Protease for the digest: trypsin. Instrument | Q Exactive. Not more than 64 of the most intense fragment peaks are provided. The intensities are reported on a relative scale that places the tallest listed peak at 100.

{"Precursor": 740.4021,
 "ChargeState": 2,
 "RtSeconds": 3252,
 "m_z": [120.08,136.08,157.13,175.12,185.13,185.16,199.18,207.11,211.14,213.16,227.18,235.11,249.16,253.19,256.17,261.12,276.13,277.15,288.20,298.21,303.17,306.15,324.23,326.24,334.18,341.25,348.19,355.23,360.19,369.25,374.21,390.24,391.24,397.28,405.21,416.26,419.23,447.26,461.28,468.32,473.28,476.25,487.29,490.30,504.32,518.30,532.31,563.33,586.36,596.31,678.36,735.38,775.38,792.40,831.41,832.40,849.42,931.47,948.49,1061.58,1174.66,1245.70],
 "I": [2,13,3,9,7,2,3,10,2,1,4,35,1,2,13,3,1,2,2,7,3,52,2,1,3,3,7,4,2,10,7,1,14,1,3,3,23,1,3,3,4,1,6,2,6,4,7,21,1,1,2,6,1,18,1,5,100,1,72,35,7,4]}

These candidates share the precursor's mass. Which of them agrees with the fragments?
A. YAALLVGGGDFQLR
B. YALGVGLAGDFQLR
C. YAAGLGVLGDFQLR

A; YAALLVGGGDFQLR.

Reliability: high, 99%
Peak identities: 175.12 -> y1; 288.20 -> y2; 416.26 -> y3; 563.33 -> y4; 678.36 -> y5; 735.38 -> y6; 792.40 -> y7; 849.42 -> y8; 948.49 -> y9; 1061.58 -> y10; 1174.66 -> y11; 1245.70 -> y12; 235.11 -> b2; 306.15 -> b3; 419.23 -> b4; 532.31 -> b5; 775.38 -> y7-NH3; 831.41 -> y8-H2O; 832.40 -> y8-NH3; 931.47 -> y9-NH3; 207.11 -> a2; 391.24 -> a4; 504.32 -> a5; 157.13 -> int. AL-CO; 185.13 -> int. AL; 185.16 -> int. LV-CO; 199.18 -> int. LL-CO; 213.16 -> int. LV; 227.18 -> int. LL; 256.17 -> int. AAL; 276.13 -> int. FQ; 298.21 -> int. ALL; 326.24 -> int. LLV; 369.25 -> int. AALL; 397.28 -> int. ALLV; 120.08 -> imm F; 136.08 -> imm Y